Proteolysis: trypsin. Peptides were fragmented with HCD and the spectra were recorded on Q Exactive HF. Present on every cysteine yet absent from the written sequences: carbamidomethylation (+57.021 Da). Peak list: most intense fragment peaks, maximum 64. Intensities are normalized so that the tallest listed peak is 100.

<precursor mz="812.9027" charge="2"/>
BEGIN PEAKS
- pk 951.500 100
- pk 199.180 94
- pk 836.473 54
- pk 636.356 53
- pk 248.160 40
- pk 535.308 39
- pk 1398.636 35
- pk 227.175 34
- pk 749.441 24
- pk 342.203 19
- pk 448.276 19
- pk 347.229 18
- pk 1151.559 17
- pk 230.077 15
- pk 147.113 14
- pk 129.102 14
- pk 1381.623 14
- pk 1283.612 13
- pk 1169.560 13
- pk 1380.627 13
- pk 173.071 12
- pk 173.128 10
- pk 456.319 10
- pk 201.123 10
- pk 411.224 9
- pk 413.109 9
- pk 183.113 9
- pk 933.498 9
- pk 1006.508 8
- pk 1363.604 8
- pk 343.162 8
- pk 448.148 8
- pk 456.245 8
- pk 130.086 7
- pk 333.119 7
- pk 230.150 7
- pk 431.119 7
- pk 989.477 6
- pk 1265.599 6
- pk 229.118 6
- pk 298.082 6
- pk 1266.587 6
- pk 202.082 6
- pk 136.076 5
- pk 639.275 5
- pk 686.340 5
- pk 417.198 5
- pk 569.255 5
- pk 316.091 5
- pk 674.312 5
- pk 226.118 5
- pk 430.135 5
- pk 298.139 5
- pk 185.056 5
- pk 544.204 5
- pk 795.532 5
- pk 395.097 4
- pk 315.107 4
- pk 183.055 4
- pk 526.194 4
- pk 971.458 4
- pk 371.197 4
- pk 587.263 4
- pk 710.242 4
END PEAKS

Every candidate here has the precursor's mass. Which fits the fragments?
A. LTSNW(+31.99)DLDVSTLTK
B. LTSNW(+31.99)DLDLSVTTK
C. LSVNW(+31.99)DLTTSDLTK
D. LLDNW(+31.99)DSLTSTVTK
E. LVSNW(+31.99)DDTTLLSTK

D (LLDNW(+31.99)DSLTSTVTK). Count the b and y ions that match: 2 for A, 4 for B, 3 for C, 16 for D and 3 for E.

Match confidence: 90%
Explained peaks: y1 +K at 147.113, y2 +T at 248.160, y3 +V at 347.229, y4 +T at 448.276, y5 +S at 535.308, y6 +T at 636.356, y7 +L at 749.441, y8 +S at 836.473, y9 +D at 951.500, y10 +W(+31.99) at 1169.560, y11 +N at 1283.612, y12 +D at 1398.636, b2 +LL at 227.175, b3 +D at 342.203, b4 +N at 456.245, b5 +W(+31.99) at 674.312, y1-H2O at 129.102, y1-NH3 at 130.086, y2-H2O at 230.150, y10-H2O at 1151.559, y11-H2O at 1265.599, y11-NH3 at 1266.587, y12-H2O at 1380.627, y12-NH3 at 1381.623, a2 at 199.180, internal SL-CO at 173.128, internal SL-H2O at 183.113, internal SL at 201.123, internal DN-CO at 202.082, internal LD at 229.118, internal DN at 230.077, internal NW(+31.99) at 333.119, internal LDN at 343.162, internal DSLT at 417.198, internal DNW(+31.99) at 448.148